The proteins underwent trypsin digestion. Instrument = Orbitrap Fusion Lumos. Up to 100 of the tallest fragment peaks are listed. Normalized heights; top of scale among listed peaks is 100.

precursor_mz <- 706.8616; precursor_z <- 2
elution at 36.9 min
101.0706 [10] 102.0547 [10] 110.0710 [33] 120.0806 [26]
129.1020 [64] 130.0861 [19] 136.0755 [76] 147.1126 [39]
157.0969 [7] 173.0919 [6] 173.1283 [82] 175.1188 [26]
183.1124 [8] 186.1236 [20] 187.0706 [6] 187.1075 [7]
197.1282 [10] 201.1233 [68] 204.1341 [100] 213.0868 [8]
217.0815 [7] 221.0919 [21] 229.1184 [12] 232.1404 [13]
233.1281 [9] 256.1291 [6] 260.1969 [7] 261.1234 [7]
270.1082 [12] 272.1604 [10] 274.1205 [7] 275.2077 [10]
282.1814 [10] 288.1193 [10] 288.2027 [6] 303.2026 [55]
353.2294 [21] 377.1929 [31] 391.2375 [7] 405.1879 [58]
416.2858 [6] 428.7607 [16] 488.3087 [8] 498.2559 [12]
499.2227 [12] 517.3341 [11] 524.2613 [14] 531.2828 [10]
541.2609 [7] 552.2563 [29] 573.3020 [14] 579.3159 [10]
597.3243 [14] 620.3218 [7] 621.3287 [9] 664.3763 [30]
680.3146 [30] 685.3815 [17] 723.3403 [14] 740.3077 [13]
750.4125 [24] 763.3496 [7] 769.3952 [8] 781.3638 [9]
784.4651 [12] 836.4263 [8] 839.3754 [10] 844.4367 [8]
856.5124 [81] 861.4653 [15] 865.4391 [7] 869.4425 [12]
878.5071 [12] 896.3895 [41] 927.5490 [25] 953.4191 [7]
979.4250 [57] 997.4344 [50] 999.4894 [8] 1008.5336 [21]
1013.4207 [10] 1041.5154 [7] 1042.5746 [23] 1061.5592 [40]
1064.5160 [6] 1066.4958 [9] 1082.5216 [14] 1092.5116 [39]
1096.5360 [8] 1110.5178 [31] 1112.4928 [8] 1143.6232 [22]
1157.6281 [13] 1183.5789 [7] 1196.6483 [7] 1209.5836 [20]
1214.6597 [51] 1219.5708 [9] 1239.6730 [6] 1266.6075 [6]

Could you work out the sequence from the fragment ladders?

The precursor at m/z 706.8616 with charge 2+ has a neutral mass of 1411.709 Da.

Starting from water plus a proton (19.018), the y series reads from the C-terminus:
y1 147.1126: +128.0948 = K
y2 204.1341: +57.0215 = G
y3 303.2026: +99.0685 = V
y4 416.2858: +113.0832 = L/I
y5 517.3341: +101.0483 = T
y ion 861.4653: +344.1312 = residues not identified by this step
y ion 1008.5336: +147.0683 = F
Difference between MH+ and the last y ion: 404.18 = residues not identified by this step

We read the b series from the N-terminus, starting from a proton (1.007):
b ion 405.1879: +404.1806 = residues not identified by this step
b ion 552.2563: +147.0684 = F
b ion 680.3146: +128.0583 = Q
b ion 781.3638: +101.0492 = T
b ion 896.3895: +115.0257 = D
b ion 997.4344: +101.0449 = T
b ion 1110.5178: +113.0834 = L/I
b ion 1209.5836: +99.0658 = V
b ion 1266.6075: +57.0239 = G
Beyond the last b ion, up to the whole peptide (MH+, less water): 128.10 = K

Putting the steps together: [gap 404.1806]FQTDTLVGK. This is not a full sequence. L stands for leucine or isoleucine, which have the same mass.

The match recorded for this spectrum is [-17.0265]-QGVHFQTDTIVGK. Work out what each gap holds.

404.1806 Da is [-17.0265]-QGVH, whose residues add up to 404.181.
Calculated mass 1411.710 Da; observed 1411.709 Da.

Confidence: 99%
Marked peaks: 101.0706 Imm-Q | 110.0710 Imm-H | 120.0806 Imm-F | 129.1020 y(1)-H2O+ | 130.0861 y(1)-NH3+ | 147.1126 y(1)+ | 186.1236 y(2)-H2O+ | 187.1075 y(2)-NH3+ | 204.1341 y(2)+ | 303.2026 y(3)+ | 377.1929 a(4)+ | 405.1879 b(4)+ | 416.2858 y(4)+ | 499.2227 b(9)++ | 517.3341 y(5)+ | 524.2613 a(5)+ | 552.2563 b(5)+ | 573.3020 y(10)++ | 680.3146 b(6)+ | 763.3496 b(7)-H2O+ | 781.3638 b(7)+ | 844.4367 y(8)-NH3+ | 861.4653 y(8)+ | 896.3895 b(8)+ | 979.4250 b(9)-H2O+ | 997.4344 b(9)+ | 1008.5336 y(9)+ | 1082.5216 a(10)+ | 1092.5116 b(10)-H2O+ | 1110.5178 b(10)+ | 1209.5836 b(11)+ | 1266.6075 b(12)+
Apparently also in the isolation window: EVSPYIYNVDGR (2+), giving 175.1188 y(1)+ | 229.1184 b(2)+ | 232.1404 y(2)+ | 723.3403 y(6)+ | 836.4263 y(7)+ | 999.4894 y(8)+ | 1096.5360 y(9)+ | 1183.5789 y(10)+